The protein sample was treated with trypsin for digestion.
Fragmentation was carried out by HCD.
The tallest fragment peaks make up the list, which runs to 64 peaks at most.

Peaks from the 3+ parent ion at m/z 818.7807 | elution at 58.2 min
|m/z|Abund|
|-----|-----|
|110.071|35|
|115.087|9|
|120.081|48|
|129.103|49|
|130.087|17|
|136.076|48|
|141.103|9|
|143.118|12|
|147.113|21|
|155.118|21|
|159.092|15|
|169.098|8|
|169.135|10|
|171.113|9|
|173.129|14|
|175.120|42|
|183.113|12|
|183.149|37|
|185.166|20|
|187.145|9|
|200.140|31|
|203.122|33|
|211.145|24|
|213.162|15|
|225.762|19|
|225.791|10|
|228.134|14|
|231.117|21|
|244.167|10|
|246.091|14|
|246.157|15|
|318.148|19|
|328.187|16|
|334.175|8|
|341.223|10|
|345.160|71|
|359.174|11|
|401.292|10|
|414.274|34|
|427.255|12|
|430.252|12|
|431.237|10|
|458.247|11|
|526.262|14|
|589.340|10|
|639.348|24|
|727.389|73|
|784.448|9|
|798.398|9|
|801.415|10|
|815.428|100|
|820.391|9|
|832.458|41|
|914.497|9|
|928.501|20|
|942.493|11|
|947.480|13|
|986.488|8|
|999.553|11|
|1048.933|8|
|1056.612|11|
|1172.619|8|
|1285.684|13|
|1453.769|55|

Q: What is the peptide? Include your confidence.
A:
1. VMNILGYPLPANDKIPEITEAR (90%)

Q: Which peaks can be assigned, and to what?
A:
175.120,y1
246.157,y2
815.428,y7
1056.612,y9
1285.684,y11
1453.769,y13
727.389,y13(2+)
832.458,y15(2+)
942.493,y17(2+)
231.117,b2
345.160,b3
458.247,b4
798.398,y7-NH3
203.122,a2
430.252,a4
141.103,internal-PA-CO
143.118,internal-LG-CO
169.098,internal-PA
171.113,internal-LG
183.149,internal-PL-CO
200.140,internal-NI-CO
211.145,internal-PL
228.134,internal-NI
246.091,internal-MN
318.148,internal-GYP
334.175,internal-LGY
341.223,internal-NIL
359.174,internal-MNI
526.262,internal-PANDK
639.348,internal-PANDKI
136.076,immonium Y